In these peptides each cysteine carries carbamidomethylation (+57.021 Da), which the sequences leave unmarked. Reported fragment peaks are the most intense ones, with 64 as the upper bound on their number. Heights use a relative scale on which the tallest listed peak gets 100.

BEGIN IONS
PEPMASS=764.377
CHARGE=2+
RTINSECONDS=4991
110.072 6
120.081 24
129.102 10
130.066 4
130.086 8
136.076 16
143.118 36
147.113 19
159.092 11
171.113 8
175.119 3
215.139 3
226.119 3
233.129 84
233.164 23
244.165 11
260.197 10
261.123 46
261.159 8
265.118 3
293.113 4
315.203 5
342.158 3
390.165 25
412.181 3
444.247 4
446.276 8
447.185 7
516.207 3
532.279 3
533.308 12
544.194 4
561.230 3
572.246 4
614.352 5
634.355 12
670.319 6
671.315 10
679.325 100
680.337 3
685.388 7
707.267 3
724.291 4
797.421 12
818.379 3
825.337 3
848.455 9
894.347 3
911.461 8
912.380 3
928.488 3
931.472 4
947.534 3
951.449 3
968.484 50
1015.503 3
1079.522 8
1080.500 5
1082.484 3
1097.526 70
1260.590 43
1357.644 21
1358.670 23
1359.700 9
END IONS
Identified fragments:
| m/z | ion |
|---|---|
| 147.113 | y1+ +K |
| 260.197 | y2+ +L |
| 446.276 | y3+ +W |
| 533.308 | y4+ +S |
| 634.355 | y5+ +T |
| 797.421 | y6+ +Y |
| 911.461 | y7+ +N |
| 968.484 | y8+ +G |
| 1097.526 | y9+ +E |
| 1260.590 | y10+ +Y |
| 1357.644 | y11+ +P |
| 679.325 | y11++ |
| 171.113 | b2+ +GI |
| 1082.484 | b10+ |
| 129.102 | y1-H2O+ |
| 130.086 | y1-NH3+ |
| 951.449 | y8-NH3+ |
| 1079.522 | y9-H2O+ |
| 1080.500 | y9-NH3+ |
| 670.319 | y11-H2O++ |
| 143.118 | a2+ |
| 233.129 | int(PY-CO) |
| 261.123 | int(PY) |
| 265.118 | int(YT) |
| 293.113 | int(YE) |
| 390.165 | int(PYE) |
| 447.185 | int(PYEG) |
| 561.230 | int(PYEGN) |
| 724.291 | int(PYEGNY) |
| 136.076 | imm. Y |
| 159.092 | imm. W |
Top hit: GIPYEGNYTSWLK
Est. probability: 99%
Close rivals: nothing close
PTMs: none
Calculated monoisotopic mass: 1526.7405 Da
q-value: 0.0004
Neutral mass: 1526.739 Da
Probable second peptide in the scan: LFTEGFHVPQGEVYAAVEAPK/3 at m/z 763.72, with y2+ 244.165, b2+ 261.159, y3+ 315.203, y4+ 444.247, y6+ 614.352, y7+ 685.388, y8+ 848.455, b8+ 931.472

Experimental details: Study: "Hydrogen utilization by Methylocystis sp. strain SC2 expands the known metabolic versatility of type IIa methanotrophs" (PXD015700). The analysed material came from Methylocystis hydrogenophila. Recorded for this sample: strain: SC2; material: cells. The protease used was trypsin. Measurements were performed with Q Exactive as the instrument.